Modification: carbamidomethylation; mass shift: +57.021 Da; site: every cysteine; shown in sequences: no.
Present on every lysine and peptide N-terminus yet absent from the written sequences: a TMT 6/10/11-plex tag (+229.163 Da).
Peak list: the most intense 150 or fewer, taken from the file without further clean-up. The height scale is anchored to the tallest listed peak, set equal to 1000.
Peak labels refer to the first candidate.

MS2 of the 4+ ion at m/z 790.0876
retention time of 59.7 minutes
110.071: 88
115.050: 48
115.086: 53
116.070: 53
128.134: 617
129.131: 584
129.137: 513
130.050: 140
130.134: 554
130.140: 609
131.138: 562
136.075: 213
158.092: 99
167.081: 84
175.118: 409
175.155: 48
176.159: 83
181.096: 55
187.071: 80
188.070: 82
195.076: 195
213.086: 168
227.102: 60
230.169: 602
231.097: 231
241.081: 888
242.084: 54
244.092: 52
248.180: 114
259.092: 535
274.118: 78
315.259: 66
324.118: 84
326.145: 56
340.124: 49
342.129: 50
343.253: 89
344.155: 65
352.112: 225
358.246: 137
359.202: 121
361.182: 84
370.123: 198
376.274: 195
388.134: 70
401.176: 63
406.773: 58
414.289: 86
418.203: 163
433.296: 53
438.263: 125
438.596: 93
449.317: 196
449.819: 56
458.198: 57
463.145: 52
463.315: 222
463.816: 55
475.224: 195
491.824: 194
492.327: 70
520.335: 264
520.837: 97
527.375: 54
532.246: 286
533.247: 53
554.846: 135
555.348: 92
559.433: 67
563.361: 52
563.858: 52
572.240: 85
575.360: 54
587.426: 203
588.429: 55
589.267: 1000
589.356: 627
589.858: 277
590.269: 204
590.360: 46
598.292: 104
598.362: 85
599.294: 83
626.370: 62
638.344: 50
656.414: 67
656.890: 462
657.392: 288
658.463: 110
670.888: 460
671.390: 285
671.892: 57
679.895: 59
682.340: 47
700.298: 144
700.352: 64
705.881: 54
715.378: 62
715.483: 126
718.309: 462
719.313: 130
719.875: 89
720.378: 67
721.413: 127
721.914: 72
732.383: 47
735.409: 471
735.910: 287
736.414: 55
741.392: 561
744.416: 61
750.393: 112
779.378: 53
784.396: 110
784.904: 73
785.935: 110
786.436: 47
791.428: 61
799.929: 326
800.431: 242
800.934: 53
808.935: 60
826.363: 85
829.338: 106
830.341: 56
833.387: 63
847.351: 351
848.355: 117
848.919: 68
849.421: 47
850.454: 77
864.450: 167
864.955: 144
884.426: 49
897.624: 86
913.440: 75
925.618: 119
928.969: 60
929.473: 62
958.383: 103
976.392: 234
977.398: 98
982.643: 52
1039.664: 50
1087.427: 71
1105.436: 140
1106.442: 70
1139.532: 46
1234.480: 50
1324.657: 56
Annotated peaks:
- 115.050: internal-GG
- 128.134: reporter
- 129.131: reporter
- 129.137: reporter
- 130.134: reporter
- 130.140: reporter
- 131.138: reporter
- 136.075: imm Y
- 158.092: y1-NH3
- 175.118: y1
- 181.096: y3^2
- 187.071: internal-EG
- 230.169: tag ion
- 231.097: internal-EE-CO
- 241.081: internal-EE-H2O
- 242.084: internal-EE-H2O+i
- 244.092: internal-EGG
- 259.092: internal-EE
- 344.155: y3-NH3
- 358.246: b3^2
- 361.182: y3
- 370.123: internal-EEE-H2O
- 388.134: internal-EEE
- 401.176: y4-NH3
- 406.773: b4^2
- 418.203: y4
- 458.198: y5-NH3
- 463.315: b5^2
- 463.816: b5^2+i
- 475.224: y5
- 491.824: b6^2
- 492.327: b6^2+i
- 520.335: b7^2
- 520.837: b7^2+i
- 532.246: y6
- 533.247: y6+i
- 554.846: b8-H3PO4^2
- 555.348: b8-H3PO4^2+i
- 559.433: a1
- 572.240: y7-NH3
- 587.426: b1
- 588.429: b1+i
- 589.267: y7
- 590.269: y7+i
- 598.362: b9-H3PO4^2
- 638.344: b9-H2O^2
- 658.463: b2
- 700.298: y8-H2O
- 715.483: b3
- 718.309: y8
- 719.313: y8+i
- 719.875: b10-H3PO4^2
- 720.378: b10-H3PO4^2+i
- 784.396: b11-H3PO4^2
- 784.904: b11-H3PO4^2+i
- 829.338: y9-H2O
- 830.341: y9-H2O+i
- 833.387: b11^2
- 847.351: y9
- 848.355: y9+i
- 848.919: b12-H3PO4^2
- 849.421: b12-H3PO4^2+i
- 897.624: a5
- 913.440: b13-H3PO4^2
- 925.618: b5
- 958.383: y10-H2O
- 976.392: y10
- 977.398: y10+i
- 982.643: b6
- 1039.664: b7
- 1087.427: y11-H2O
- 1105.436: y11
- 1106.442: y11+i
- 1234.480: y12
Likeliest peptide: KAGPLGGS[+79.9663]SY[+79.9663]EEEEEEEEGGGGGER
Match confidence: medium
Competing matches: KAGPLGGS[+79.9663]S[+79.9663]YEEEEEEEEGGGGGER, very low; KAGPLGGSS[+79.9663]Y[+79.9663]EEEEEEEEGGGGGER, very low
Measured neutral mass: 3156.321 Da

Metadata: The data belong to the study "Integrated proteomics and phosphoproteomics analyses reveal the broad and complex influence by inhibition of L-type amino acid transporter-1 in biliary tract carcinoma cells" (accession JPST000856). In terms of species, the sample is from Homo sapiens. Protease used: trypsin. Acquisition instrument: Q Exactive.